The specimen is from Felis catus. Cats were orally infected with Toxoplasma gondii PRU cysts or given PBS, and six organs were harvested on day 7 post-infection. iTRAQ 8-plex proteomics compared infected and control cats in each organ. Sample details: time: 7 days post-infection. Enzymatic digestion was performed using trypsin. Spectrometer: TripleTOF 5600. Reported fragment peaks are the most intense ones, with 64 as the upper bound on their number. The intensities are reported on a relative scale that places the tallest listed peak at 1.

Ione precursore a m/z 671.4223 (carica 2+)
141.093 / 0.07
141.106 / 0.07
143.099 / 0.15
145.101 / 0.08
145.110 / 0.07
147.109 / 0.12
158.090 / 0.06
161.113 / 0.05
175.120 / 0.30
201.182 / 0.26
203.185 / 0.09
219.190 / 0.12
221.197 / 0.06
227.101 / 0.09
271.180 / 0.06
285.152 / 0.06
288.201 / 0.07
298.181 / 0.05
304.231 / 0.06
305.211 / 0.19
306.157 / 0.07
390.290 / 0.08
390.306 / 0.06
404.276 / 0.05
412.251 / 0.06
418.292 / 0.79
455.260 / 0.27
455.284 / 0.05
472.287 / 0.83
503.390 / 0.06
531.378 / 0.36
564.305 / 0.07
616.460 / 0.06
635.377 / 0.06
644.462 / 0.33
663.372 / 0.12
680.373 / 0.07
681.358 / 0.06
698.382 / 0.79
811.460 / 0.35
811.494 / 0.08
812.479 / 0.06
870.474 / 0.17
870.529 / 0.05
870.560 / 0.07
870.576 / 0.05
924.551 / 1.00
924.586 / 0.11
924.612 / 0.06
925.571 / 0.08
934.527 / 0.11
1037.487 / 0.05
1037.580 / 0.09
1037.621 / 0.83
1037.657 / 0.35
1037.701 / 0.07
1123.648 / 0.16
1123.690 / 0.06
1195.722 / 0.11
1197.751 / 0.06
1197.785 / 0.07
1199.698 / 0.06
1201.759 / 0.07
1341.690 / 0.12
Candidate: [iTRAQ8plex]-ILLPEPSIR 0.99
Modifications: an iTRAQ 8-plex tag on the N-terminus
Matched intensity: 55%
From protein: G protein-coupled receptor kinase (GRK2, A0ABI7YKR1)
Taxon: Felis catus
Neutral mass: 1340.830 Da
Labelled peaks: 924.551 y8, 472.287 y4, 698.382 y6, 418.292 b1, 531.378 b2, 811.460 y7, 644.462 b3, 175.120 y1, 455.260 y4-NH3, 305.211 whole tag, 227.101 internal-PE, 680.373 y6-H2O, 288.201 y2, 870.560 b5, 390.306 a1, 616.460 a3, 503.390 a2, 681.358 y6-NH3, 271.180 y2-NH3, 158.090 y1-NH3